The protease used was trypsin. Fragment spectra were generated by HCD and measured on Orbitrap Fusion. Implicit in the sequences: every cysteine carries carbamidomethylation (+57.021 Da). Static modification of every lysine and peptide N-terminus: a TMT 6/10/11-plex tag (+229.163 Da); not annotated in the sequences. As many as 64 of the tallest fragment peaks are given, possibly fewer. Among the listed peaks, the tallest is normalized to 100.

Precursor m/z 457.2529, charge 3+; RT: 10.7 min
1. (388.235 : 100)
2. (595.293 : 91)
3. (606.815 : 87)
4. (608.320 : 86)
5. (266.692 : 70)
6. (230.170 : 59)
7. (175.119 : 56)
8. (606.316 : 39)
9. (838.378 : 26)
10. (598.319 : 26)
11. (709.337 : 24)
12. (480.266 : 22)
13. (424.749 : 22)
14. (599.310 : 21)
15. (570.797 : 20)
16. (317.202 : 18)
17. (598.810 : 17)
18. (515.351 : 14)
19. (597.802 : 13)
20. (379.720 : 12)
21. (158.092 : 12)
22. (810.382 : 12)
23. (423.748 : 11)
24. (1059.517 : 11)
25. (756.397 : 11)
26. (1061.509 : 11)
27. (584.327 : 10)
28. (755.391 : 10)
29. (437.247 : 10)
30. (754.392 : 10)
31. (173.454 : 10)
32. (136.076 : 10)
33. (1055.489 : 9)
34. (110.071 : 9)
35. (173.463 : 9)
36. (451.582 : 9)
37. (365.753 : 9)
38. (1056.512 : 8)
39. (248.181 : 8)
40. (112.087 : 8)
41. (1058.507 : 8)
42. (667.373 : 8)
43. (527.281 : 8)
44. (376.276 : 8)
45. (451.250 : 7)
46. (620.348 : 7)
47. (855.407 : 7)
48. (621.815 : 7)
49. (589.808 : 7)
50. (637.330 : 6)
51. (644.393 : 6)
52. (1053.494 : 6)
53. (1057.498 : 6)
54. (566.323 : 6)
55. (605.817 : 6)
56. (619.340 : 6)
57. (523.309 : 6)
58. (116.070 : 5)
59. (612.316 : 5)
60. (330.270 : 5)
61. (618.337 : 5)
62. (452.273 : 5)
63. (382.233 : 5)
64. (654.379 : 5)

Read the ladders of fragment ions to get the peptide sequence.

The precursor ion (m/z 457.2529, charge 3+) has a neutral mass of 1368.737 Da.

b ladder from the N-terminus, baseline proton = 1.007:
b1 317.202: +316.195 = S with the terminal +229.16
b2 480.266: +163.064 = Y
b3 595.293: +115.027 = D
b4 709.337: +114.044 = N
b5 838.378: +129.041 = E
MH+ minus water minus the last b ion: 513.36 = possibly K(+229.16) + R

That gives SYDNE[gap 513.36]; these steps do not settle the rest.

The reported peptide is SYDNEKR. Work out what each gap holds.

The gap of 513.36 is K(+229.16)R, calculated 513.359.
Peptide mass: 1368.740 Da (calculated).

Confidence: almost certain, 99%
Peak annotations: 388.24 is y4(2+), 595.29 is b3, 266.69 is y2(2+), 230.17 is tag ion, 175.12 is y1, 838.38 is b5, 598.32 is b6(2+), 709.34 is b4, 480.27 is b2, 317.20 is b1, 515.35 is y2-17, 379.72 is y4-17(2+), 158.09 is y1-17, 810.38 is a5, 136.08 is Imm-Y, 451.58 is prec-17(3+), 112.09 is Imm-R-17, 527.28 is y6(2+), 451.25 is prec-18(3+), 589.81 is b6-17(2+), 644.39 is y3-17, 452.27 is a2